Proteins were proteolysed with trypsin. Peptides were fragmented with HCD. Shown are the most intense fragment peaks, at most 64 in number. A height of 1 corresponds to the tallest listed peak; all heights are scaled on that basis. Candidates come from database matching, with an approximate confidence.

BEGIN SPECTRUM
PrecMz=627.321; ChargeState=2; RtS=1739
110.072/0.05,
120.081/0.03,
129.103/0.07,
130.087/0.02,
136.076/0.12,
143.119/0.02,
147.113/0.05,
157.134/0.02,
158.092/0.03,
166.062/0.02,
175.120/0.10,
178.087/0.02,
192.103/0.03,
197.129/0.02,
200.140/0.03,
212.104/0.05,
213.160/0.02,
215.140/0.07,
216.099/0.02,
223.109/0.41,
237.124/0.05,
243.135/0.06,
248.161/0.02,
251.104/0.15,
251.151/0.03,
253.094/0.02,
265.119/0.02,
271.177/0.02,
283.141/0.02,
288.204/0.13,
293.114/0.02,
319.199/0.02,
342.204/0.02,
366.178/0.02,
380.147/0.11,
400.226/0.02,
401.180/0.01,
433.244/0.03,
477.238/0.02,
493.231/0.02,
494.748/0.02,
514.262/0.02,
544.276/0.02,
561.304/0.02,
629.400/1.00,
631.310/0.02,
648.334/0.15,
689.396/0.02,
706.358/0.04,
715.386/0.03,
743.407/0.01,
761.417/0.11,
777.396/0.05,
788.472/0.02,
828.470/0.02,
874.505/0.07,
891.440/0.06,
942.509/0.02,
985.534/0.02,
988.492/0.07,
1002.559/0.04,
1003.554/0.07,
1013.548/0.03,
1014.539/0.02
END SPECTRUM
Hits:
#1 SYELLSQNATK: 0.99
PTMs: none; Molecular formula: C54H88N14O20; Monoisotopic mass: 1252.6299 Da; Share of listed intensity explained: 38%; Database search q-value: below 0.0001; Precursor neutral mass: 1252.627 Da; Order not shown by the fragments: S1-Y2
Annotation: 147.113 -> y1 | 248.161 -> y2 | 319.199 -> y3 | 433.244 -> y4 | 561.304 -> y5 | 648.334 -> y6 | 761.417 -> y7 | 874.505 -> y8 | 1003.554 -> y9 | 251.104 -> b2 | 380.147 -> b3 | 493.231 -> b4 | 129.103 -> y1-H2O | 130.087 -> y1-NH3 | 544.276 -> y5-NH3 | 631.310 -> y6-NH3 | 743.407 -> y7-H2O | 985.534 -> y9-H2O | 223.109 -> a2 | 401.180 -> internal SQNA | 136.076 -> imm Y